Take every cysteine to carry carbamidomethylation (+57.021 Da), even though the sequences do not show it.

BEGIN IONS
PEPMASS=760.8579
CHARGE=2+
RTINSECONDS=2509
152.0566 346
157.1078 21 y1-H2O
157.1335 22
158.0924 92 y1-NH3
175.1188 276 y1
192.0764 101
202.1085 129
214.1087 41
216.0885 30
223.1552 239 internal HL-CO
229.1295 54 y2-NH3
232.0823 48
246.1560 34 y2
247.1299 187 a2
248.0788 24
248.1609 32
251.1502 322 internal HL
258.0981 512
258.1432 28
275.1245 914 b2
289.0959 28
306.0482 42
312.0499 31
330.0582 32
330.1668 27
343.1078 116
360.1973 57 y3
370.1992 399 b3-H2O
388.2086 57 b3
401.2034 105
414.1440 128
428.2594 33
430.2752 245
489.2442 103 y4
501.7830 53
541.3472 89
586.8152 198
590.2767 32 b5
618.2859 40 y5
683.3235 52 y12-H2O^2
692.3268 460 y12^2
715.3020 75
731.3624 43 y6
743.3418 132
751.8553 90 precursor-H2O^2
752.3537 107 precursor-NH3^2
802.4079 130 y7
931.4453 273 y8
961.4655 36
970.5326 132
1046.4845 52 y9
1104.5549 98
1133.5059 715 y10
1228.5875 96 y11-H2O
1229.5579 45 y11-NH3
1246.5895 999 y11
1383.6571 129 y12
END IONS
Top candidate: HHLSDEALEENAR
Confidence in the match: 0.99
Alternatives: nothing close
Theoretical neutral mass: 1519.7015 Da | Precursor error: -0.2 ppm | Taxon: Ruegeria pomeroyi | Residues the ladder does not order: none

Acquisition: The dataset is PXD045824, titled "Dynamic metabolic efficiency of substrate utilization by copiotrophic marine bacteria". Organisms in this study: Alteromonas macleodii and Ruegeria pomeroyi DSS-3. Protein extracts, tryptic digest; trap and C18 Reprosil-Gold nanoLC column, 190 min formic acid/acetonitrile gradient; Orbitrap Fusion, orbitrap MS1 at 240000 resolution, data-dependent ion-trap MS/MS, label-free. Experimental condition: strain: DSS-3; material: cells; medium: glucose + acetate. Digest: trypsin. The instrument used was Orbitrap Fusion.